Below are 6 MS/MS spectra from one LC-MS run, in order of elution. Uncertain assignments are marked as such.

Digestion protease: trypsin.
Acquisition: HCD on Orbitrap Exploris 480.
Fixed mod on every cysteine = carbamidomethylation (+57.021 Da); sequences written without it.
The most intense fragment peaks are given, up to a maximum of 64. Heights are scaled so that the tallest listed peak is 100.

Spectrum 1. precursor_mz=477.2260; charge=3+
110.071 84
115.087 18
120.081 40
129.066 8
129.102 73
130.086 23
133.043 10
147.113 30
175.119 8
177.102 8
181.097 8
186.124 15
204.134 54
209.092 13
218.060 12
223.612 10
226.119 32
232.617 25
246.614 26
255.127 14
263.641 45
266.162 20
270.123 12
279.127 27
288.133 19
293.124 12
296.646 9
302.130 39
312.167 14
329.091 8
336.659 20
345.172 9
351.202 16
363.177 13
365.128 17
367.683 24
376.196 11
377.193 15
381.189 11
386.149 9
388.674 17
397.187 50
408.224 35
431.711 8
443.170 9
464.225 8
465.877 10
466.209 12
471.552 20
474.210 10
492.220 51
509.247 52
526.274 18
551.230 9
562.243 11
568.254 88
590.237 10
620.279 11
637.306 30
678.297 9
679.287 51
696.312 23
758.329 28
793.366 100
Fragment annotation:
m/z 147.113: y1 +K
m/z 204.134: y2 +G
m/z 351.202: y3 +F
m/z 408.224: y4 +G
m/z 568.254: y5 +C
m/z 696.312: y6 +Q
m/z 793.366: y7 +P
m/z 397.187: y7^2
m/z 266.162: b2 +HK
m/z 381.189: b3 +D
m/z 509.247: b4 +Q
m/z 255.127: b4^2
m/z 637.306: b5 +Q
m/z 367.683: b6^2 +P
m/z 431.711: b7^2 +Q
m/z 129.102: y1-H2O
m/z 130.086: y1-NH3
m/z 186.124: y2-H2O
m/z 551.230: y5-NH3
m/z 679.287: y6-NH3
m/z 388.674: y7-NH3^2
m/z 363.177: b3-H2O
m/z 492.220: b4-NH3
m/z 246.614: b4-NH3^2
m/z 620.279: b5-NH3
m/z 471.552: p-NH3^3
m/z 218.060: int(CG)
m/z 226.119: int(QP)
m/z 365.128: int(CGF)
m/z 386.149: int(PQC)
m/z 443.170: int(PQCG)
m/z 590.237: int(PQCGF)
m/z 110.071: immonium H
m/z 120.081: immonium F
m/z 133.043: immonium C(cam)
Interpretation: HKDQQPQCGFGK
Reliability: almost certain
Theoretical neutral mass: 1428.6568 Da; Intensity explained: 71%; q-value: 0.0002

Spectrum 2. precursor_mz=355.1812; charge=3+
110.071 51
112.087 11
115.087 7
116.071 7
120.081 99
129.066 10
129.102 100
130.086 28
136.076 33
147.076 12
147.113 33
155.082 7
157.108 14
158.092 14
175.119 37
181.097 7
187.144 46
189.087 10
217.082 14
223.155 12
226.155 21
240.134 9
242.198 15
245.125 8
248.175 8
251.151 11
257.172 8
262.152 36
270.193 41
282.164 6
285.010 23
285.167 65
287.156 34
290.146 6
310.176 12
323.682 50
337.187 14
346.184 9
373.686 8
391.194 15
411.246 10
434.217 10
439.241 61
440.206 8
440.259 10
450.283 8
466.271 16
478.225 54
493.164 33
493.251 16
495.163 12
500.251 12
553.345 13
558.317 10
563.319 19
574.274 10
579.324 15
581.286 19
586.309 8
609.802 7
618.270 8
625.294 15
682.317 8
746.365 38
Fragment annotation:
m/z 175.119: y1 +R
m/z 262.152: y2 +S
m/z 391.194: y3 +E
m/z 478.225: y4 +S
m/z 625.294: y5 +F
m/z 682.317: y6 +G
m/z 285.167: b2 +RQ
m/z 439.241: b4 +PG
m/z 586.309: b5 +F
m/z 157.108: y1-H2O
m/z 158.092: y1-NH3
m/z 245.125: y2-NH3
m/z 257.172: a2
m/z 411.246: a4
m/z 558.317: a5
m/z 112.087: immonium R-NH3
m/z 120.081: immonium F
Interpretation: RQPGFSESR
Reliability: almost certain
Theoretical neutral mass: 1062.5207 Da; Intensity explained: 35%; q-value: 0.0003

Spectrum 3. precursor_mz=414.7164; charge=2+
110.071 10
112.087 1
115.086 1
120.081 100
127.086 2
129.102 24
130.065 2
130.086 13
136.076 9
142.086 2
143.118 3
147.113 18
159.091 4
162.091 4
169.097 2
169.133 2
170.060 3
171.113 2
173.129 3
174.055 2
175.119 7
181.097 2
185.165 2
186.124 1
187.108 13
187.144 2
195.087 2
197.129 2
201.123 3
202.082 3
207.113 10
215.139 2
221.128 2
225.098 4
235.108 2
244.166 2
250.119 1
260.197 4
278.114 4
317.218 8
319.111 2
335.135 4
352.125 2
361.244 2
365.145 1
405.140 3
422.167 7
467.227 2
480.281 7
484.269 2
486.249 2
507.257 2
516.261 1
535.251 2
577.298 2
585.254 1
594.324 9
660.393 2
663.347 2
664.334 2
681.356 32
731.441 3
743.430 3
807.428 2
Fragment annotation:
m/z 147.113: y1 +K
m/z 260.197: y2 +I
m/z 317.218: y3 +G
m/z 480.281: y4 +Y
m/z 594.324: y5 +N
m/z 681.356: y6 +S
m/z 235.108: b2 +FS
m/z 129.102: y1-H2O
m/z 130.086: y1-NH3
m/z 577.298: y5-NH3
m/z 663.347: y6-H2O
m/z 664.334: y6-NH3
m/z 207.113: a2
m/z 143.118: int(GI-CO)
m/z 171.113: int(GI)
m/z 202.082: int(SN)
m/z 250.119: int(NY-CO)
m/z 278.114: int(NY)
m/z 335.135: int(NYG)
m/z 365.145: int(SNY)
m/z 422.167: int(SNYG)
m/z 120.081: immonium F
m/z 136.076: immonium Y
Interpretation: FSNYGIK
Reliability: almost certain
Theoretical neutral mass: 827.4178 Da; Intensity explained: 71%; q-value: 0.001

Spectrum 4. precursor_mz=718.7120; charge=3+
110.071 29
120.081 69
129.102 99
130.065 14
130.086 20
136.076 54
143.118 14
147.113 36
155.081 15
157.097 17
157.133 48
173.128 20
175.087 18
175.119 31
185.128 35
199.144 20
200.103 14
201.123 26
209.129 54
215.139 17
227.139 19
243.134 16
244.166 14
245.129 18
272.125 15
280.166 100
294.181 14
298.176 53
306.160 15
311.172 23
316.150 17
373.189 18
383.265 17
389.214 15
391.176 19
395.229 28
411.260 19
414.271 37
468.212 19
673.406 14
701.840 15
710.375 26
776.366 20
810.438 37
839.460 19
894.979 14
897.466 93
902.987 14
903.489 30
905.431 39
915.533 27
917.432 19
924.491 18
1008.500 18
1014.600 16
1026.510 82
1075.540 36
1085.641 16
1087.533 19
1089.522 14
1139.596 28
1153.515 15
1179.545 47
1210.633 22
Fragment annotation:
m/z 147.113: y1 +K
m/z 414.271: y4 +PAV
m/z 673.406: y6 +MK
m/z 915.533: y8 +EL
m/z 1014.600: y9 +V
m/z 1085.641: y10 +A
m/z 200.103: b2 +QA
m/z 129.102: y1-H2O
m/z 130.086: y1-NH3
Interpretation: QAGVDIDAGNQAVELMKPAVK
Reliability: highly likely
Theoretical neutral mass: 2153.1151 Da; Intensity explained: 15%; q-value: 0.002

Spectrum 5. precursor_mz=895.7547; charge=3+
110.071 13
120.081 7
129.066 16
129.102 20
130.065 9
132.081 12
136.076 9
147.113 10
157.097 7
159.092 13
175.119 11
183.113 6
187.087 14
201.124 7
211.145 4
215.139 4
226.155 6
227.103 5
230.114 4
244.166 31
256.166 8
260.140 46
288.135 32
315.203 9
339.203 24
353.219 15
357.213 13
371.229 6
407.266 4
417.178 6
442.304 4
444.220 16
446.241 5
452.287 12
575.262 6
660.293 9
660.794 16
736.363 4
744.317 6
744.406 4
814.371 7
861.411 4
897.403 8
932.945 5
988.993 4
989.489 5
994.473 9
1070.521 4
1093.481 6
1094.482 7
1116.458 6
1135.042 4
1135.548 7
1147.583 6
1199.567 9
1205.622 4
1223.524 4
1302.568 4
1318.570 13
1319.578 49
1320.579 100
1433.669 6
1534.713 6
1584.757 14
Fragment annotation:
m/z 147.113: y1 +K
m/z 244.166: y2 +P
m/z 315.203: y3 +A
m/z 446.241: y4 +M
m/z 744.406: y7 +AQV
m/z 1584.757: y14
m/z 861.411: y15^2 +H
m/z 988.993: y18^2 +LAA
m/z 1070.521: y19^2 +Y
m/z 1135.042: y20^2 +E
m/z 1199.567: y21^2 +E
m/z 288.135: b2 +TW
m/z 417.178: b3 +E
m/z 129.102: y1-H2O
m/z 226.155: y2-H2O
m/z 260.140: a2
m/z 256.166: int(LAA)
m/z 110.071: immonium H
m/z 136.076: immonium Y
m/z 159.092: immonium W
m/z 989.489: y18^2 iso1
m/z 1135.548: y20^2 iso1
Interpretation: TWEEYLAAHPEIDEQEAQVMAPK
Reliability: almost certain
Theoretical neutral mass: 2684.2428 Da; Intensity explained: 35%; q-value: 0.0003

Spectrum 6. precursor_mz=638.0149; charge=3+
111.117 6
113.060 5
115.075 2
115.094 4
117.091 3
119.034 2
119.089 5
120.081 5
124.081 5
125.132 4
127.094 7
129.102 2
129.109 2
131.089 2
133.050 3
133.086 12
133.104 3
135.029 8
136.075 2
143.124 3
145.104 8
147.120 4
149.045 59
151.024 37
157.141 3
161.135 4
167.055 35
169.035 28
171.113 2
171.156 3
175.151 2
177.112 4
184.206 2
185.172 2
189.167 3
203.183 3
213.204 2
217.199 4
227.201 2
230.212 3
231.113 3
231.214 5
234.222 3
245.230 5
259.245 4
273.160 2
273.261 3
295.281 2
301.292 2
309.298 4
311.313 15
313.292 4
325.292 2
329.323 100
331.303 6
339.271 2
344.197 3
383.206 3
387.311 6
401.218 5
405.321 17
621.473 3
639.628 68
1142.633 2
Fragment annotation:
m/z 1142.633: y10
m/z 171.113: b2 +LG
m/z 120.081: immonium F
Interpretation: LGEGTGAAIAFHLLDASIR
Reliability: about even